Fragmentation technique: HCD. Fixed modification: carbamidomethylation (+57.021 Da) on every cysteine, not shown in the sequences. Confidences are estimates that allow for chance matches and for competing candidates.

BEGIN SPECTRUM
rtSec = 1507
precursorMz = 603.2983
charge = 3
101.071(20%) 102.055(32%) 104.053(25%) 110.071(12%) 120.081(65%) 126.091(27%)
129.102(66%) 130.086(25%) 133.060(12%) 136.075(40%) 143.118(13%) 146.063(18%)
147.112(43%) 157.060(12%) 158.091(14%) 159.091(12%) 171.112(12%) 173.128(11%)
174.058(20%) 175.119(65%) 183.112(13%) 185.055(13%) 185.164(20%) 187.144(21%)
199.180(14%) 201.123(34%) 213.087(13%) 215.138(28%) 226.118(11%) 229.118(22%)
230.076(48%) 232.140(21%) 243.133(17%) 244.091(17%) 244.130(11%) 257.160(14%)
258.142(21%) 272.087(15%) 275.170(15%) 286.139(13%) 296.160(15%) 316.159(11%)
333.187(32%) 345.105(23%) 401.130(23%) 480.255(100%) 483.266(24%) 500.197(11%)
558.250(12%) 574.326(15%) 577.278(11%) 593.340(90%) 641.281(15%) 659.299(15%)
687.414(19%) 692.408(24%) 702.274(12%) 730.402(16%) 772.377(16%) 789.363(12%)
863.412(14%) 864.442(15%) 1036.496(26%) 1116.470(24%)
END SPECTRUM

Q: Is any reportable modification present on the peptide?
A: No, there is none to report.

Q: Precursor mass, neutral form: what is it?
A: 1806.873 Da, obtained as 3 × (m/z − 1.00728).

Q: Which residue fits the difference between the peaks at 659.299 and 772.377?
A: Delta = 113.078; match: leucine or isoleucine (L/I) (residue mass 113.084).

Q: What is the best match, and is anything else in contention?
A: KDENATLDGGDVLFTGR, 99%

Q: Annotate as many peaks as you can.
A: Imm-E (102.055), Imm-F (120.081), y1-NH3 (158.091), y1 (175.119), b2-H2O (226.118), int DGG (230.076), y2 (232.140), b2 (244.130), int LDG (286.139), y3-NH3 (316.159), y3 (333.187), int DGGD (345.105), y4 (480.255), b5 (558.250), y5 (593.340), b6-H2O (641.281), b6 (659.299), y6 (692.408), b7 (772.377), y8 (864.442), y10 (1036.496), b11 (1116.470)